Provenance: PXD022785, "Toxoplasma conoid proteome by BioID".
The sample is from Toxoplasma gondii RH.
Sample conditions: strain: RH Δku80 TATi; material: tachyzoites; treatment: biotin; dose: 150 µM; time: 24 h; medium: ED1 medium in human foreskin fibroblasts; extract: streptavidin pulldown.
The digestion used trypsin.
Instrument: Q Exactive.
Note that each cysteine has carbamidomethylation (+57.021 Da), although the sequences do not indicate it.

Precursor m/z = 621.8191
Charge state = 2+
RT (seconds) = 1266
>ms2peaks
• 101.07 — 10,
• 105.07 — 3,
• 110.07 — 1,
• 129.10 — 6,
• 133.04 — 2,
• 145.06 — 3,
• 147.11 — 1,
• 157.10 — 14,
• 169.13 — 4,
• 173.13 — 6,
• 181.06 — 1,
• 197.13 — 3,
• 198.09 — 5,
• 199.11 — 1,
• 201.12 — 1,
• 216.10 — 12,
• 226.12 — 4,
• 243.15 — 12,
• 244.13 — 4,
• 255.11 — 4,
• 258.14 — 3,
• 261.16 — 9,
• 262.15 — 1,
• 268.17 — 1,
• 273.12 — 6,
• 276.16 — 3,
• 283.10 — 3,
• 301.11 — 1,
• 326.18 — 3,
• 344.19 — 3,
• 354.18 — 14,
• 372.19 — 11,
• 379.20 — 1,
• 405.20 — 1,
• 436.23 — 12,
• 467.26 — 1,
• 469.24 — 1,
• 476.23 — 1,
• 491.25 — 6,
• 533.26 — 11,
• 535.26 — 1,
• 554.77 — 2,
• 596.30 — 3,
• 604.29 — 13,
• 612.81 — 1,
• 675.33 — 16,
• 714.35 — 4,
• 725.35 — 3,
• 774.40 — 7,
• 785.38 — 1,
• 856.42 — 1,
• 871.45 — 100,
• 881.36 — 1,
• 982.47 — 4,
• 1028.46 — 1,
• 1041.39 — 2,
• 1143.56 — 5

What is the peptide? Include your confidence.
#1 VGSQPVAAGAEEK 99%

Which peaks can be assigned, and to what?
ion	m/z
imm Q	101.07
a_2	129.10
internal-GS	145.06
y_1	147.11
b_2	157.10
internal-PV-CO	169.13
internal-PV	197.13
internal-SQ-H2O	198.09
internal-SQ	216.10
b_3-H2O	226.12
b_3	244.13
internal-GSQ-H2O	255.11
y_2-H2O	258.14
internal-PVA	268.17
internal-GSQ	273.12
y_2	276.16
a_4	344.19
b_4-H2O	354.18
b_4	372.19
y_3	405.20
y_9(2+)	436.23
internal-PVAAGA	467.26
b_5	469.24
y_4	476.23
y_10-H2O(2+)	491.25
y_5	533.26
y_11-NH3(2+)	535.26
y_6	604.29
y_7	675.33
y_8	774.40
y_9	871.45
y_12	1143.56